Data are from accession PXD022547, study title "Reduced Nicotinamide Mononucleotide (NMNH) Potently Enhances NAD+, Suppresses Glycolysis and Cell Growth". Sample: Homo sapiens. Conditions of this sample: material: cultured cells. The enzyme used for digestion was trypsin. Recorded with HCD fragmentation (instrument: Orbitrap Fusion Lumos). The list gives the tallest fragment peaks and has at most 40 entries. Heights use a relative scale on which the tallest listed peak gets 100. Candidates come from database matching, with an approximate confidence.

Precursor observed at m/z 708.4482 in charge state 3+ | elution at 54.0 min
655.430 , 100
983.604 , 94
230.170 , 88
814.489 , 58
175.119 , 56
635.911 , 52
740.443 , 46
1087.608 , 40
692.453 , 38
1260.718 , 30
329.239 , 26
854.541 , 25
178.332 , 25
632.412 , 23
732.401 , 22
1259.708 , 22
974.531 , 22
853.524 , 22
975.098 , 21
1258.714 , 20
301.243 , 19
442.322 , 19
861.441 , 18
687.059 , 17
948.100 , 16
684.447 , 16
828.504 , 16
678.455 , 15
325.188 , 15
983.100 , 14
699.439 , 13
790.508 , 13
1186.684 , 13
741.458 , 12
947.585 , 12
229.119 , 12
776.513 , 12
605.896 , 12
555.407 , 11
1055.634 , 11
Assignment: VEIK[TMT6plex]DVK[TMT6plex]LPVQLQR [confident]
Modifications: a TMT 6/10/11-plex tag on K4 and a TMT 6/10/11-plex tag on K7; Molecular formula: C91[13C]8H173N23[15N]2O25; Precursor mass error: -0.7 ppm; Explained intensity: 50%; Bond coverage: 8 of 13; Protein: Stomatin (STOM, P27105); Location: 192-205; Order taken from the database: V1-E2, I3-D5, P9-V10, L12-Q13
Fragment ions:
- 655.430: y_9++
- 230.170: intact tag
- 814.489: b_5
- 175.119: y_1
- 635.911: b_7++
- 740.443: y_6
- 692.453: b_8++
- 854.541: b_11++
- 632.412: y_12+++
- 853.524: y_7
- 325.188: int(PVQ)
- 790.508: b_10++
- 229.119: b_2
- 605.896: y_8++